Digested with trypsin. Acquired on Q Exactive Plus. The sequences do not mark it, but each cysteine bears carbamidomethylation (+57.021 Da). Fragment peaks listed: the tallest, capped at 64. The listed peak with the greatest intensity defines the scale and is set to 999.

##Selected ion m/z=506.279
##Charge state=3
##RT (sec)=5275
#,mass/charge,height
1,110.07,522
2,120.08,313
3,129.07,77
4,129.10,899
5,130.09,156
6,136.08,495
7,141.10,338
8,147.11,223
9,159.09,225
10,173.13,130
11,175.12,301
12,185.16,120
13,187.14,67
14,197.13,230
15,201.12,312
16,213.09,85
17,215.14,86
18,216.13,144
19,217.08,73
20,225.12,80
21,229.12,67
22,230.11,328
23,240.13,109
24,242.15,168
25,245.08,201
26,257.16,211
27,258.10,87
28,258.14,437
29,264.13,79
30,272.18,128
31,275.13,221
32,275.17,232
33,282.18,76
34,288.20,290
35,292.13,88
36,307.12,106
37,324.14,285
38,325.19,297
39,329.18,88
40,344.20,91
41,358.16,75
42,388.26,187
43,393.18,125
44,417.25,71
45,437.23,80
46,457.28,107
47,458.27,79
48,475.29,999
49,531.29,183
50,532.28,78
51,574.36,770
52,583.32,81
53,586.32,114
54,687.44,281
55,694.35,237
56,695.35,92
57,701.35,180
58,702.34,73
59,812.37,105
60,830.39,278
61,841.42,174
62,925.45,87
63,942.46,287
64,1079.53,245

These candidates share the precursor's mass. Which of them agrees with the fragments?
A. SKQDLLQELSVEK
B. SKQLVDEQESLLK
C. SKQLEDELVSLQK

Choice C (SKQLEDELVSLQK). A count of matched b and y ions gives 4 for A, 5 for B and 12 for C.

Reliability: 99%
Fragment ions: 475.29 (y4), 129.10 (y1-H2O), 574.36 (y5), 258.14 (y2-NH3), 687.44 (y6), 830.39 (b7), 275.17 (y2), 147.11 (y1), 257.16 (y2-H2O), 388.26 (y3), 701.35 (b6), 130.09 (y1-NH3), 216.13 (b2), 586.32 (b5), 457.28 (b4), 812.37 (b7-H2O), 344.20 (b3), 329.18 (SLQ internal), 458.27 (y4-NH3), 358.16 (LED internal)